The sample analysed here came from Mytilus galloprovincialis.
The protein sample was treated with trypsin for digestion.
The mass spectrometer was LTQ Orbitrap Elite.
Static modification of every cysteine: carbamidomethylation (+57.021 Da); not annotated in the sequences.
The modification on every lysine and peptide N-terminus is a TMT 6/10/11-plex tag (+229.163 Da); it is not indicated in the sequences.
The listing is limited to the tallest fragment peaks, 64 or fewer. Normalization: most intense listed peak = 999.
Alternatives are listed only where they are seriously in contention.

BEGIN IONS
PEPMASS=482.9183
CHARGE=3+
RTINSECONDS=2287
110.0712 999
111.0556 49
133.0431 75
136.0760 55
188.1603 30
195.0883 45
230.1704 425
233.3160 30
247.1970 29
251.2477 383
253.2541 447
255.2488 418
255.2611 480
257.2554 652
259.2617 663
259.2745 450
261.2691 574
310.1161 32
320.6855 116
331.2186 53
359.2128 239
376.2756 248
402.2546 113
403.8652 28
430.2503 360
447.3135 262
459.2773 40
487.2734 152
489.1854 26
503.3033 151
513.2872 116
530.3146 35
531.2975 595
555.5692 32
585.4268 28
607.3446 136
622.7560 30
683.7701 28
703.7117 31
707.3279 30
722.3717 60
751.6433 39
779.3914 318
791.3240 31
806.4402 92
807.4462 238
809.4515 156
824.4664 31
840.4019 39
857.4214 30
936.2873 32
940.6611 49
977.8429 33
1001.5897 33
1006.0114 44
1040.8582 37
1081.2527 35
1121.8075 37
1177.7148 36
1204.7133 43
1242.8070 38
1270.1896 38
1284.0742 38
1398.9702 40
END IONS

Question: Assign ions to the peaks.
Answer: y1 (376.2756), y2 (447.3135), y3 (607.3446), y4 (722.3717), y5 (779.3914), b1 (359.2128), b2 (430.2503), b3 (531.2975), b6 (840.4019), b3-H2O (513.2872), a1 (331.2186), a2 (402.2546), a3 (503.3033), internal HGD (310.1161), H immonium (110.0712), C(cam) immonium (133.0431), tag ion (230.1704)

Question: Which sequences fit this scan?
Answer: EATHGDCAK - 99%

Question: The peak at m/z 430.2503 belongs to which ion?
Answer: m/z 430.2503 = b2; the first 2 residues (EA), charge 1+.